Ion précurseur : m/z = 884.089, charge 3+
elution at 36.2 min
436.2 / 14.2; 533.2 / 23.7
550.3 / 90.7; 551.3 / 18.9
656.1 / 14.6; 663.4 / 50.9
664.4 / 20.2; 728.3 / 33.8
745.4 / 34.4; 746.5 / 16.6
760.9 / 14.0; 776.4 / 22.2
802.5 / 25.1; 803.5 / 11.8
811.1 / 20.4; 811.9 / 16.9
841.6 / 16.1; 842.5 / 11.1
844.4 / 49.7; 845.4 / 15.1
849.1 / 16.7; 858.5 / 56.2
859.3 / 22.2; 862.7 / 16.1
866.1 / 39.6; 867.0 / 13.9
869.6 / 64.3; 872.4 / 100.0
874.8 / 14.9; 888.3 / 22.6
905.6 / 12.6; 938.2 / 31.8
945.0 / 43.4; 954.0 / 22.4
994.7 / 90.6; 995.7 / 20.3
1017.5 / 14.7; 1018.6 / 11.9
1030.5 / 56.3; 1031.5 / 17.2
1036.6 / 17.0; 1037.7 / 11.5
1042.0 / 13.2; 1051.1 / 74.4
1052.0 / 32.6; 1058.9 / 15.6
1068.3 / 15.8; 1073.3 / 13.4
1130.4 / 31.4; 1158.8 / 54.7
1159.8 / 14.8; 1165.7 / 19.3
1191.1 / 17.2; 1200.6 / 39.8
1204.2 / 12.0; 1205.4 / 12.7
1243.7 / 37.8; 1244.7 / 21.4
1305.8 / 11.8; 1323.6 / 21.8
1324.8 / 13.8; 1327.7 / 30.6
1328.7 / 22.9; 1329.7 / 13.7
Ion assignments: 436.2 y4 | 550.3 y5 | 663.4 y6 | 776.4 y7 | 905.6 y8 | 1036.6 y9 | 1165.7 y10 | 1323.6 y12 | 811.1 y15++ | 745.4 b6 | 858.5 b7 | 1030.5 b9 | 1327.7 b12 | 938.2 b17++ | 994.7 b18++ | 1051.1 b19++ | 1158.8 b21++ | 1042.0 b19-H2O++ | 1243.7 b23-H2O++ | 551.3 y5 13C | 746.5 b6 13C | 1031.5 b9 13C | 1037.7 y9 13C | 1324.8 y12 13C | 1328.7 b12 13C
Rank 1: QC[Carbamidomethyl]DIDIIGDPTVSAEMELINTTSK, 90%
Elemental formula: C110H184N28O43S2
Monoisotopic mass: 2649.2513 Da
Share of listed intensity explained: 48%
Cleavages seen: 12 of 23
Neutral mass: 2649.245 Da
Order not shown by the fragments: Q1-I6, G8-D9, P10-V12, S13-A14, T22-K24

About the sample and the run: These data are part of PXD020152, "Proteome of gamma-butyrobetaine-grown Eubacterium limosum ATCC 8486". The sample is from Eubacterium limosum. The sample: strain: ATCC 8486; genome: CP019962.1; material: cells; treatment: gamma-butyrobetaine as growth substrate; dose: 50 mM; medium: defined anaerobic low salt medium. Proteins were cut into peptides with trypsin. The spectra were recorded on Orbitrap Fusion. Fragment tolerance: 0.5 m/z.